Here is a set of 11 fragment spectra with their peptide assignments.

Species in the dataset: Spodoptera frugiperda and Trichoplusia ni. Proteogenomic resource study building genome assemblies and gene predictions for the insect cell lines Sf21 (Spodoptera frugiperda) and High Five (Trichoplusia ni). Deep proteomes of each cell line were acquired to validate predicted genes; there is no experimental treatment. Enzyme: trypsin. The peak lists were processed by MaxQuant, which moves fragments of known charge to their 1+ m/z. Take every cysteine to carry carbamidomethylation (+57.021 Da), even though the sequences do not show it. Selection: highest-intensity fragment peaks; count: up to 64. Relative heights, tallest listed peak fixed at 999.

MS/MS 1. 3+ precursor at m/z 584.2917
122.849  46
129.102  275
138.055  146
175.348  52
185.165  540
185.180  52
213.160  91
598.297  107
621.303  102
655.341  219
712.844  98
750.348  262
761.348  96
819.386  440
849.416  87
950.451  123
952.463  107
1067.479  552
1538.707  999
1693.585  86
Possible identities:
1) IVDDLKDDNEQYRK (confidence 0.90)
Mass error: -0.0 ppm
Peak labels: 129.102 -> y1-18; 185.165 -> a2; 213.160 -> b2; 598.297 -> y9^2; 761.348 -> y12-17^2; 819.386 -> y13^2; 952.463 -> y7; 1067.479 -> y8; 1538.707 -> y12

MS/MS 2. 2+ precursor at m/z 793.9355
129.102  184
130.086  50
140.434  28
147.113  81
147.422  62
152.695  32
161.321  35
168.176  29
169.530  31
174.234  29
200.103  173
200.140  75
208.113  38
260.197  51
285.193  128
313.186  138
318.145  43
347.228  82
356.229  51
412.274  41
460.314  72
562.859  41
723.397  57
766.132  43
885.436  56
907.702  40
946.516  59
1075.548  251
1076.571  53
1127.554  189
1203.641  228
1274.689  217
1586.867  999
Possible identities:
1) AAGLAKEEDIELSLK (confidence 0.99)
Mass error: +0.1 ppm
Peak labels: 129.102 -> y1-18; 130.086 -> y1-17; 147.113 -> y1; 200.103 -> b3; 200.140 -> internal AK; 260.197 -> y2; 285.193 -> a4; 313.186 -> b4; 347.228 -> y3; 460.314 -> y4; 885.436 -> b9; 946.516 -> y8; 1075.548 -> y9; 1127.554 -> b11; 1203.641 -> y10; 1274.689 -> y11; 1586.867 -> parent

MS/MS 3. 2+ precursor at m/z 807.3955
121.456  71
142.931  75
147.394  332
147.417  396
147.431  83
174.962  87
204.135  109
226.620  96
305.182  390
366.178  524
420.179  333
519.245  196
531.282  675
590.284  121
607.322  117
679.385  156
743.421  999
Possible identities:
1) IDHIQLM[Oxidation]TDPETGK (confidence 0.90)
Mass error: -0.1 ppm
Peak labels: 204.135 -> y2; 305.182 -> y3; 366.178 -> b3; 531.282 -> y5; 607.322 -> b5

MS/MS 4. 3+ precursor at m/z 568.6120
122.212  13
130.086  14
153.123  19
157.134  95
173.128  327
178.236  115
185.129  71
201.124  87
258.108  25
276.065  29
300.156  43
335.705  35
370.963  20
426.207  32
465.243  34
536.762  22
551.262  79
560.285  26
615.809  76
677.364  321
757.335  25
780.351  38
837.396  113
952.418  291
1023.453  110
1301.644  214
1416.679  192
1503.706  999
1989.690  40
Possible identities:
1) SLSDASVDSGDERPIR (confidence 0.90)
Mass error: +1.2 ppm
Peak labels: 173.128 -> a2; 201.124 -> b2; 335.705 -> y5^2; 465.243 -> y8^2; 615.809 -> y11^2; 757.335 -> b8-18; 1301.644 -> y12; 1416.679 -> y13; 1503.706 -> y14

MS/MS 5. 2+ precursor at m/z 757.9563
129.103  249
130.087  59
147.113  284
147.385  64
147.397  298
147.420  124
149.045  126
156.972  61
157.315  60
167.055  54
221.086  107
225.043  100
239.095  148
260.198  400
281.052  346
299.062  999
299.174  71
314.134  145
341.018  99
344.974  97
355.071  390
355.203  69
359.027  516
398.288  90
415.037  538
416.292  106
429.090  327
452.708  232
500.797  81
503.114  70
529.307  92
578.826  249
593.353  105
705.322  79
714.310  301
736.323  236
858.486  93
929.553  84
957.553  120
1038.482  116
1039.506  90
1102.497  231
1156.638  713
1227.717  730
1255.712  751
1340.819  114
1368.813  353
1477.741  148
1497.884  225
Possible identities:
1) RLKPEYAVAAGVLK (confidence 0.99)
Mass error: -0.0 ppm
Peak labels: 129.103 -> y1-18; 130.087 -> y1-17; 147.113 -> y1; 260.198 -> y2; 299.174 -> internal VAAG; 398.288 -> b3; 416.292 -> y4; 578.826 -> b11^2; 858.486 -> b7; 929.553 -> a8; 957.553 -> b8; 1156.638 -> b11; 1227.717 -> y12-18; 1255.712 -> b12; 1368.813 -> b13

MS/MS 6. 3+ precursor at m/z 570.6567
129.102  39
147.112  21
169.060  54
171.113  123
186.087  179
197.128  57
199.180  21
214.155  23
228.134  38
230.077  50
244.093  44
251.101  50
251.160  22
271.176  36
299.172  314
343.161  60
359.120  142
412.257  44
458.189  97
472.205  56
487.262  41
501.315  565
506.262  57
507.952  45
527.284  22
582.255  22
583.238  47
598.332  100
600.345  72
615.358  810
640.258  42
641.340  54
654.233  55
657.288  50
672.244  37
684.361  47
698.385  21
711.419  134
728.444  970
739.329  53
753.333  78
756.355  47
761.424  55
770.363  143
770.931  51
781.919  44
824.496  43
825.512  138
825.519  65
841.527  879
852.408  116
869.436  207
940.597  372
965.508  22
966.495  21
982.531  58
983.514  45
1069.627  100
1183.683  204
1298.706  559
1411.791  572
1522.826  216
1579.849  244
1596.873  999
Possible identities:
1) IGQIDNEVIINPTRK (confidence 0.99)
Mass error: +0.6 ppm
Peak labels: 129.102 -> y1-18; 147.112 -> y1; 171.113 -> b2; 186.087 -> internal GQ; 228.134 -> internal IN; 230.077 -> internal DN; 244.093 -> internal NE; 251.160 -> y4^2; 271.176 -> a3; 299.172 -> b3; 343.161 -> internal IDN; 359.120 -> internal DNE; 412.257 -> b4; 458.189 -> internal DNEV; 472.205 -> internal IDNE; 501.315 -> y4; 527.284 -> b5; 598.332 -> y5-17; 615.358 -> y5; 641.340 -> y11-17^2; 711.419 -> y6-17; 728.444 -> y6; 761.424 -> y13-18^2; 770.363 -> b7; 824.496 -> y7-17; 841.527 -> y7; 852.408 -> b8-17; 869.436 -> b8; 940.597 -> y8; 982.531 -> b9; 1069.627 -> y9; 1183.683 -> y10; 1298.706 -> y11; 1411.791 -> y12; 1522.826 -> y13-17; 1579.849 -> y14-17; 1596.873 -> y14

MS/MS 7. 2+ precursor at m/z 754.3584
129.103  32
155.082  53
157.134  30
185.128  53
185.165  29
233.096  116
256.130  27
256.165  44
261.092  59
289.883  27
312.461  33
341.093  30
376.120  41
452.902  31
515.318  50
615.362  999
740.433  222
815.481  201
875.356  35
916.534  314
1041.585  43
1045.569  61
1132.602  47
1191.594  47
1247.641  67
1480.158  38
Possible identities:
1) MEDSETSIPPVFR (confidence 0.99)
Mass error: -0.1 ppm
Peak labels: 233.096 -> a2; 261.092 -> b2; 376.120 -> b3; 615.362 -> y5; 815.481 -> y7; 875.356 -> b8-18; 916.534 -> y8; 1045.569 -> y9; 1132.602 -> y10; 1247.641 -> y11

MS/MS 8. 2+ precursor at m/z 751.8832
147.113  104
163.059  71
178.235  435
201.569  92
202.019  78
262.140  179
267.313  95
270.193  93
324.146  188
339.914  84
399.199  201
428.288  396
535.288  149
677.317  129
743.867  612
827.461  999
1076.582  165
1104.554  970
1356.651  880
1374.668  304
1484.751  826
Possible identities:
1) IREILSDYNHDK (confidence 0.90)
Mass error: -0.4 ppm
Peak labels: 147.113 -> y1; 262.140 -> y2; 270.193 -> b2; 399.199 -> y3; 827.461 -> b7; 1104.554 -> b9; 1356.651 -> b11

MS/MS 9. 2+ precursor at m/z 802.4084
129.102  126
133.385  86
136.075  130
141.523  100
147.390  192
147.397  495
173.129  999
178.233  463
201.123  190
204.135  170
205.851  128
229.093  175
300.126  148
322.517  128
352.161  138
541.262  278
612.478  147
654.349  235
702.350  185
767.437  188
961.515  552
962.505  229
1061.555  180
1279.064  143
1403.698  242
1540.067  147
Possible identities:
1) TVNNDVGHLLSSYGK (confidence 0.90)
Mass error: +1.3 ppm
Peak labels: 129.102 -> y1-18; 136.075 -> imm(Y); 173.129 -> a2; 201.123 -> b2; 204.135 -> y2; 229.093 -> internal NN; 541.262 -> y5; 654.349 -> y6; 702.350 -> y13^2; 767.437 -> y7; 961.515 -> y9; 1403.698 -> y13

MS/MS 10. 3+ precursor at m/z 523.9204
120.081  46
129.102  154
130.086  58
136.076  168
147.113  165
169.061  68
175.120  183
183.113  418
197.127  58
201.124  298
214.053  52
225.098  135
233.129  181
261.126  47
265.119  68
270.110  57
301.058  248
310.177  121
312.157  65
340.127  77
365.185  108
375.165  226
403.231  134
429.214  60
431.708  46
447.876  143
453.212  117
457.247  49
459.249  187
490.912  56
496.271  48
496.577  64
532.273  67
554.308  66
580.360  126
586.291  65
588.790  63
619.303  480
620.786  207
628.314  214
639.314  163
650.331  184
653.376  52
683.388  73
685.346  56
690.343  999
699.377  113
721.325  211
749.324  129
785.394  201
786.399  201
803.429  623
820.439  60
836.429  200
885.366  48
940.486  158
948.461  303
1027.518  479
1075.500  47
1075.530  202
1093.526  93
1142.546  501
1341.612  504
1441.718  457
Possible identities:
1) QGELDSHLASEVER (confidence 0.99)
Mass error: -2.3 ppm
Peak labels: 169.061 -> b2-17; 175.120 -> y1; 225.098 -> internal SH; 340.127 -> internal DSH; 375.165 -> b7-18^2; 403.231 -> y3; 431.708 -> b8-18^2; 453.212 -> internal LDSH; 532.273 -> y4; 619.303 -> y5; 628.314 -> y11^2; 690.343 -> y6; 749.324 -> b7-18; 786.399 -> y7-17; 803.429 -> y7; 940.486 -> y8; 1027.518 -> y9; 1142.546 -> y10

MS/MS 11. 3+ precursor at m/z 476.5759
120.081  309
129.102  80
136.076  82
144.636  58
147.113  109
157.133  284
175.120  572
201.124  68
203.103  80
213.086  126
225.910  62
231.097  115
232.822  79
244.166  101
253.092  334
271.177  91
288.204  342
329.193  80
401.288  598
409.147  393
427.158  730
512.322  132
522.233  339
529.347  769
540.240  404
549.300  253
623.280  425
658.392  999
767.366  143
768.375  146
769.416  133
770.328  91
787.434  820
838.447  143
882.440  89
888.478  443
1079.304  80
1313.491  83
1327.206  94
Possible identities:
1) HDSSITEEQLLR (confidence 0.99)
Mass error: +0.5 ppm
Peak labels: 175.120 -> y1; 201.124 -> internal SI; 203.103 -> internal TE-28; 213.086 -> internal TE-18; 231.097 -> internal TE; 253.092 -> b2; 271.177 -> y2-17; 288.204 -> y2; 401.288 -> y3; 409.147 -> b4-18; 427.158 -> b4; 512.322 -> y4-17; 522.233 -> b5-18; 529.347 -> y4; 540.240 -> b5; 623.280 -> b6-18; 658.392 -> y5; 769.416 -> y6-18; 770.328 -> b7; 787.434 -> y6; 888.478 -> y7